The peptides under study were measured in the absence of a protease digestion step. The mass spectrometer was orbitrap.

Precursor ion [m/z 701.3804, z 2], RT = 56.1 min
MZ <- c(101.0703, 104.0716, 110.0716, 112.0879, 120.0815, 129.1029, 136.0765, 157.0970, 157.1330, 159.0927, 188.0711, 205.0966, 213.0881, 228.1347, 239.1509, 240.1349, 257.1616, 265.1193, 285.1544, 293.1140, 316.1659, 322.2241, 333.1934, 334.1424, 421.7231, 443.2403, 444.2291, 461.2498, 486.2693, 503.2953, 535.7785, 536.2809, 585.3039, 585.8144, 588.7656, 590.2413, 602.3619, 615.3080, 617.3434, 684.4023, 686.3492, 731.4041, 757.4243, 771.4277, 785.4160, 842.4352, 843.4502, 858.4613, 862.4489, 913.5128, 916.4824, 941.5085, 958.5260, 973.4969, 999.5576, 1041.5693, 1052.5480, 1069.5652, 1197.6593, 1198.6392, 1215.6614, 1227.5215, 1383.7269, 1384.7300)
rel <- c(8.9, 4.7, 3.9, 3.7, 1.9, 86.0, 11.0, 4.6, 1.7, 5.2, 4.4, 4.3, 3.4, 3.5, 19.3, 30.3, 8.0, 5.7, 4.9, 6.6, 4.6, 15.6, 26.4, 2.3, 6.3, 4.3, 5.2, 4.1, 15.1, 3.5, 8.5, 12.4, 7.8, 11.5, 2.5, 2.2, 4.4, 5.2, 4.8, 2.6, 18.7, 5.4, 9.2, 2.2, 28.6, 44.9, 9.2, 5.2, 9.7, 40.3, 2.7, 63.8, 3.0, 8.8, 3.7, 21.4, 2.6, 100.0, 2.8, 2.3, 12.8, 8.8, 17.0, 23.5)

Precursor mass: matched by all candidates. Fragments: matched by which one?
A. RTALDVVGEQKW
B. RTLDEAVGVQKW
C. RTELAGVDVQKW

B = RTLDEAVGVQKW. The counts of b and y ions that match are 6 for A, 14 for B and 8 for C.

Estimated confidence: 99%
Ions assigned: 1069.57 [b10], 129.10 [internal-VG-CO], 941.51 [b9], 842.44 [b8], 913.51 [a9], 785.42 [b7], 333.19 [y2], 1041.57 [a10], 686.35 [b6], 486.27 [b4], 757.42 [a7], 101.07 [Imm-Q], 257.16 [internal-QK], 421.72 [b8++], 444.23 [y3-NH3], 159.09 [Imm-W], 615.31 [b5], 285.15 [internal-GVQ], 617.34 [y5], 157.10 [internal-VG], 316.17 [y2-NH3], 205.10 [y1], 443.24 [y3-H2O], 461.25 [y3], 112.09 [Imm-R-NH3], 228.13 [internal-VQ], 1197.66 [b11], 916.48 [y8], 1052.55 [b10-NH3]